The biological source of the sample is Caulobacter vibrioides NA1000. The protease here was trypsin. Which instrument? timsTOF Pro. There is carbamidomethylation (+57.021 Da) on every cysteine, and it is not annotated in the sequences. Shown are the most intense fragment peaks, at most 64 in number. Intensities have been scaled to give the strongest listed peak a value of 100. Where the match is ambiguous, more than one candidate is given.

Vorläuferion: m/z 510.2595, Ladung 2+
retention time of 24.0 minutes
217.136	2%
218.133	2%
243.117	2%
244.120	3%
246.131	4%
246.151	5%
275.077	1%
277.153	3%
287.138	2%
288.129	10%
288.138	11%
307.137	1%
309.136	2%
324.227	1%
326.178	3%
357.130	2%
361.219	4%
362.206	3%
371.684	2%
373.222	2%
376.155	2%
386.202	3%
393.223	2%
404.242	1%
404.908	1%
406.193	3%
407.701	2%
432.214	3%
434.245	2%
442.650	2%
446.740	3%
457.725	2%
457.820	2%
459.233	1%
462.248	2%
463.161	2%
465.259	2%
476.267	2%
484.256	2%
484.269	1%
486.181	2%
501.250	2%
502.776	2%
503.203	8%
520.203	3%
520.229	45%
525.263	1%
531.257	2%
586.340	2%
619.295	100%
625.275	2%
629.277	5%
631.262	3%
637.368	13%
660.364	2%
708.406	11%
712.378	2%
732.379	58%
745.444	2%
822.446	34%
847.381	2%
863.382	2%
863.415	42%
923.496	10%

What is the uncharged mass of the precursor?
1018.504 Da, calculated as (m/z − 1.00728) × 2.

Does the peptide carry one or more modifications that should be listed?
No, there is none to report.

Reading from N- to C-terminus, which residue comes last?
R, arginine.

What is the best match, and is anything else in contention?
GVMIVNCAR [firm]

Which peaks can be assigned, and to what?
{"288.138": "b3", "406.193": "y3", "432.214": "y7^2", "501.250": "p-H2O^2", "503.203": "y4-NH3", "520.229": "y4", "619.295": "y5", "732.379": "y6", "863.415": "y7"}

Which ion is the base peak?
m/z: 619.295 | Ion: y5 | Description: the last 5 residues (VNCAR), charge 1+

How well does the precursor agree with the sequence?
m/z calculated: 510.2599. Resulting error: -0.7 ppm.

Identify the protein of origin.
D-3-phosphoglycerate dehydrogenase (CCNA_03322, A0A0H3CCT7), residues 225 to 233.